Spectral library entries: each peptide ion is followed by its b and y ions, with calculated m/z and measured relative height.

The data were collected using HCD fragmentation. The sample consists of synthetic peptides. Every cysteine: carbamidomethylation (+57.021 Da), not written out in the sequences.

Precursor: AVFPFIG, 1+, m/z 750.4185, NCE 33
171.113 23.00 = b2
189.123 16.00 = y2
318.181 15.00 = b3
336.192 18.01 = y3
415.234 18.01 = b4
433.245 100.00 = y4
562.302 10.00 = b5
580.313 28.00 = y5
675.386 5.00 = b6

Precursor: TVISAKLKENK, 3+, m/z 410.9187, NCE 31
131.081 4.00 = y2^2
147.113 28.00 = y1
201.123 43.99 = b2
261.156 18.01 = y2
380.240 10.00 = y6^2
390.198 6.00 = y3
415.758 17.00 = y7^2
459.274 68.02 = y8^2
515.816 100.00 = y9^2
518.293 9.00 = y4
565.351 6.00 = y10^2
631.377 17.00 = y5
759.472 9.00 = y6
830.509 9.00 = y7
917.541 14.00 = y8

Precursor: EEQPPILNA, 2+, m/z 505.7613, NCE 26
204.098 100.00 = y2
259.092 6.00 = b2
317.182 24.00 = y3
387.151 18.01 = b3
484.204 14.00 = b4
527.319 15.00 = y5
581.257 22.00 = b5
624.372 74.02 = y6
694.341 91.99 = b6
807.425 79.00 = b7